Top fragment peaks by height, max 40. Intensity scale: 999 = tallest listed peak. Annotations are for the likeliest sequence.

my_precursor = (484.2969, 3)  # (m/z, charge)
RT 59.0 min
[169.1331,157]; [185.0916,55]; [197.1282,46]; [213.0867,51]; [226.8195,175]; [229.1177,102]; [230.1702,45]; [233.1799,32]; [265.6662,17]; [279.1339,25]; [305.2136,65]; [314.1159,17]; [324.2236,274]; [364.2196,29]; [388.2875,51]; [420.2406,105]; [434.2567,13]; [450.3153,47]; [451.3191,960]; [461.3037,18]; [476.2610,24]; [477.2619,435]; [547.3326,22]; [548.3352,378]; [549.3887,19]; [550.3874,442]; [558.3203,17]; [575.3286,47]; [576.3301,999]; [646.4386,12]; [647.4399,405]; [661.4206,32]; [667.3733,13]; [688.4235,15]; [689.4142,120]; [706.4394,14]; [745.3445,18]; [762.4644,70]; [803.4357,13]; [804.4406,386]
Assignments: y1 = 451.3191; y2 = 550.3874; y3 = 647.4399; y3++ = 324.2236; y4 = 762.4644; b1 = 420.2406; b2 = 477.2619; b3 = 576.3301; b4 = 689.4142; b5 = 804.4406; b3-H2O = 558.3203; a3 = 548.3352; a4 = 661.4206; int. PV-CO = 169.1331; int. DP-CO = 185.0916; int. PV = 197.1282; int. DP = 213.0867; int. ID = 229.1177; cleaved tag = 305.2136
Top candidate: (tmtpro)-DGVIDPVK(tmtpro)
Match probability: 99%
Other contenders: none close
Modifications: a TMTpro tag on the N-terminus and a TMTpro tag on K8 | Molecular formula: C53[13C]14H113N11[15N]4O19 | Theoretical neutral mass: 1449.8688 Da | Precursor mass error: +0.0 ppm | Backbone bonds with an ion: 7 of 7 | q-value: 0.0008 | Source protein: Chaperonin GroEL (groEL, Q6MRI1) | Precursor neutral mass: 1449.869 Da

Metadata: The sample under study is from Bdellovibrio bacteriovorus HD100. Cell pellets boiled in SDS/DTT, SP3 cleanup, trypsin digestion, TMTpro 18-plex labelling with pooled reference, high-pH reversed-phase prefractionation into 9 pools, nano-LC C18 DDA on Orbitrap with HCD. Experimental condition: strain: HD100 and K-12 MG1655; material: cell pellet; genotype: wild type; medium: Ca/HEPES buffer. Protein digestion was performed with trypsin. Spectrometer: Orbitrap Fusion Lumos.